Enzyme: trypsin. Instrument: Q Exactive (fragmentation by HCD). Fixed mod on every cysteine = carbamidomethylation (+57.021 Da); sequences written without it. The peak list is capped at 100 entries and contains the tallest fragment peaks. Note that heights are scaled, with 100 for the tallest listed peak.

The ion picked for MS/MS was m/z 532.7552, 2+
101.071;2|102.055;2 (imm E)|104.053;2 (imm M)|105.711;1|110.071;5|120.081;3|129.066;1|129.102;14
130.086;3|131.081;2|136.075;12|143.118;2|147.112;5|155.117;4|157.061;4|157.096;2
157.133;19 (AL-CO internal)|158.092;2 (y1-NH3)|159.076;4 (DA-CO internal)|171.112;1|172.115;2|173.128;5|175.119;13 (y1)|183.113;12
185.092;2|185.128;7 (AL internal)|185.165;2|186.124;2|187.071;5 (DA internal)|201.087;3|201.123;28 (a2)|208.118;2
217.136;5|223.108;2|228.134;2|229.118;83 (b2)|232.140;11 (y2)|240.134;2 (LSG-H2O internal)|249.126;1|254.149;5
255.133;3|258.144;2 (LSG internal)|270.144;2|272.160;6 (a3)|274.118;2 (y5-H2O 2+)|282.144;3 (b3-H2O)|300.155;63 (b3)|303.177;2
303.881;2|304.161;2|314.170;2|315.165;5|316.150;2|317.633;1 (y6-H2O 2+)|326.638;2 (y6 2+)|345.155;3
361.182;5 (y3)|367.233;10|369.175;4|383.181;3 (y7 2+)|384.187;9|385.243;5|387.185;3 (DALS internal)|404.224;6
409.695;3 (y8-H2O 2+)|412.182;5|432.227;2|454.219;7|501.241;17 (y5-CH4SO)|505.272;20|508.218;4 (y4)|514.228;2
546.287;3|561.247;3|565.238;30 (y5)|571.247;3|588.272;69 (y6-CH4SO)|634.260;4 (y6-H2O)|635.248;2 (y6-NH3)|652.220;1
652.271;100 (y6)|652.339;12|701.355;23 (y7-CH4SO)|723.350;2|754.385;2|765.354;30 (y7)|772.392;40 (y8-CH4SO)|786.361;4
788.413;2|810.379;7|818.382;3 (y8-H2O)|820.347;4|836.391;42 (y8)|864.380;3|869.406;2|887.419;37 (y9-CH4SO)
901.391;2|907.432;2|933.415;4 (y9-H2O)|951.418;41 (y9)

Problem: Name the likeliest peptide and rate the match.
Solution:
- IDALSGM[Oxidation]EGR [0.99]

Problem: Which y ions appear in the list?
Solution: y1, y2, y3, y4, y5, y6, y7, y8 and y9.

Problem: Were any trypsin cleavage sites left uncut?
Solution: Missed cleavages: none.

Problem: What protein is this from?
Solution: Troponin I, cardiac muscle (TNNI3, P19429), residues 195 to 204.